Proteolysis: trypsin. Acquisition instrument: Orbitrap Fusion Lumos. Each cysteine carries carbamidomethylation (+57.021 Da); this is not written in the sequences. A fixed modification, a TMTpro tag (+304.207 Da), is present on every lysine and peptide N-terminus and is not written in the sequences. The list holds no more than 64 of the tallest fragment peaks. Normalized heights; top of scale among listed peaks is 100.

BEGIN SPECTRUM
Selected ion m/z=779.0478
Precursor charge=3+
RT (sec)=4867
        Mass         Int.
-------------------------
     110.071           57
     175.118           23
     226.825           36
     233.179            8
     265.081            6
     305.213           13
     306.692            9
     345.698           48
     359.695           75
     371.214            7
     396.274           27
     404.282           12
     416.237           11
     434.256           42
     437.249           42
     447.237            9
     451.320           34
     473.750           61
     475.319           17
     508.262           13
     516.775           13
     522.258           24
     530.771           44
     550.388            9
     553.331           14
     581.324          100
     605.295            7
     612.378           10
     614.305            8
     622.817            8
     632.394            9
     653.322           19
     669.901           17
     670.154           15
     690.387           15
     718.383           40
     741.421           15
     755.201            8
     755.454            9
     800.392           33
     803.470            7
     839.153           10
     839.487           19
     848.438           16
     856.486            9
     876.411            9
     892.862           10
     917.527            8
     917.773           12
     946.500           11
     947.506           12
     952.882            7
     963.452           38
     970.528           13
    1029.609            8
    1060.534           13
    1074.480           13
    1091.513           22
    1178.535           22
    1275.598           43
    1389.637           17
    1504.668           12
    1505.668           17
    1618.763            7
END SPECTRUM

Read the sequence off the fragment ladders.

A precursor at m/z 779.0478 with charge 3+ means a neutral mass of 2334.122 Da.

y-ion series, C-terminus onward, starting at 19.018 (water plus a proton):
y1 175.118: +156.100 = R
y3 437.249: +262.131 = a gap (could be V + Y, in either order)
y5 653.322: +216.073 = a gap (could be D + T, or E + S, in either order)
y6 800.392: +147.070 = F
y7 963.452: +163.060 = Y
y8 1091.513: +128.061 = Q
y9 1178.535: +87.022 = S
y10 1275.598: +97.063 = P
y11 1389.637: +114.039 = N
y12 1504.668: +115.031 = D
The whole peptide (MH+) lies 830.46 above the last y ion, matching residues not identified by this step

Series: b; read from: N-terminus; start: a proton (1.007):
b1 434.256: +433.249 = E with the terminal +304.21
b2 581.324: +147.068 = F
b3 718.383: +137.059 = H
b5 946.500: +228.117 = a gap (could be D + L/I, or E + V, in either order)
b6 1060.534: +114.034 = N

Joining the ladders at b 718.383 and y 1504.668: 113.09 = L/I

Sequence with mass gaps: EFHLDNPSQYF(216.073 Da)(262.131 Da)R. Any L could be I.

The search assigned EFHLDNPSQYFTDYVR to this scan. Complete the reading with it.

216.073 Da is TD, whose residues add up to 216.075.
262.131 Da is YV, whose residues add up to 262.132.
The peptide's calculated mass is 2334.124 Da.

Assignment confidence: 99%
Marked peaks:
581.324 → b2
359.695 → b3++
473.750 → b5++
110.071 → immonium H
530.771 → b6++
1275.598 → y10
437.249 → y3
434.256 → b1
718.383 → b3
963.452 → y7
800.392 → y6
522.258 → b6-NH3++
175.118 → y1
1091.513 → y8
1178.535 → y9
653.322 → y5
1505.668 → y12 isotope
1389.637 → y11
690.387 → a3
553.331 → a2
305.213 → intact tag
1060.534 → b6
1074.480 → y8-NH3
1504.668 → y12
946.500 → b5
416.237 → b4++
614.305 → b8-NH3++
622.817 → b8++
Looks chimeric with: ATQAGDVFSWNGPVVEVTR, charge 3, m/z 779.74; its peaks: b6 848.438, y8 856.486, b7 947.506, y9 970.528